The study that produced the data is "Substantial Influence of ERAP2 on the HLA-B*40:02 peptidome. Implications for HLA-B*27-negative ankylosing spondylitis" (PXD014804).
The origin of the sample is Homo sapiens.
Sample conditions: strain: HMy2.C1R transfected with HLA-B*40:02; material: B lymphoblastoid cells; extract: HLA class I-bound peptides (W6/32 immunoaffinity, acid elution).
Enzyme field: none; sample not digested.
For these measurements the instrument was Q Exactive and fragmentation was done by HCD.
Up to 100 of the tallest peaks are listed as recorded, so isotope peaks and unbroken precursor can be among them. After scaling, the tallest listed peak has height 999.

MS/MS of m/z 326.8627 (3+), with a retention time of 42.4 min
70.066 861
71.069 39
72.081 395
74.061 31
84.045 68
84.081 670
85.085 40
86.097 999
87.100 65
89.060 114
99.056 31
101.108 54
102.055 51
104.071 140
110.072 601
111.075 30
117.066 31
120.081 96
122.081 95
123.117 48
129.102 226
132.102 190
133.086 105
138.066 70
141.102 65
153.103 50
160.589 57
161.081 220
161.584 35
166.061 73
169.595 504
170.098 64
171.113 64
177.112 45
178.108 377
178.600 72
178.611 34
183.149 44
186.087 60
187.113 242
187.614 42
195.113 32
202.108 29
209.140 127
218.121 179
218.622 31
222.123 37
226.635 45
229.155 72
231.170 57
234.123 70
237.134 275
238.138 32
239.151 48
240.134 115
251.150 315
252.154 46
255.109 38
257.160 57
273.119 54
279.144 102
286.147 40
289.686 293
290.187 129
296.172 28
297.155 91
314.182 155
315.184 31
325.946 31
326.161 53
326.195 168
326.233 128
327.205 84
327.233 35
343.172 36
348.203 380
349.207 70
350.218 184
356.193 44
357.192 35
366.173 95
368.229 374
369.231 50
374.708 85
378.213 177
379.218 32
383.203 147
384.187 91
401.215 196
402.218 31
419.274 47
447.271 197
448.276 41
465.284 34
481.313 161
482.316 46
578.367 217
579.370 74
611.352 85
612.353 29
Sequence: KQGSPIHVL
Probability correct: 0.99
Mods: none
Molecular formula: C44H75N13O12
Mass error: +0.5 ppm
Bond coverage: 7 of 8
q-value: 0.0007
Protein match: Angio-associated migratory cell protein (AAMP, Q13685)
Taxon: Homo sapiens
Order not shown by the fragments: K1-Q2
Fragment annotation: y1 = 132.102, y2 = 231.170, y3 = 368.229, y4 = 481.313, y5 = 578.367, y5^2+ = 289.686, b2 = 257.160, b3 = 314.182, b4 = 401.215, b6 = 611.352, b7^2+ = 374.708, y3-H2O = 350.218, b2-H2O = 239.151, b2-NH3 = 240.134, b2-H2O^2+ = 120.081, b3-H2O = 296.172, b3-NH3 = 297.155, b4-H2O = 383.203, b4-NH3 = 384.187, a1 = 101.108, int QG = 186.087, int HV-CO = 209.140, int HV = 237.134, int IH = 251.150, int QGS-H2O = 255.109, int QGS = 273.119, int PIH = 348.203, int PIHV = 447.271, Imm-P = 70.066, Imm-V = 72.081, Imm-Q-NH3 = 84.045, Imm-K-NH3 = 84.081, Imm-L/I = 86.097, Imm-H = 110.072, Imm-P isotope = 71.069, Imm-K-NH3 isotope = 85.085, Imm-L/I isotope = 87.100, Imm-H isotope = 111.075, int HV isotope = 238.138, int IH isotope = 252.154, y5^2+ isotope = 290.187, b3 isotope = 315.184, int PIH isotope = 349.207, y3 isotope = 369.231, b4 isotope = 402.218, int PIHV isotope = 448.276, y4 isotope = 482.316, y5 isotope = 579.370, b6 isotope = 612.353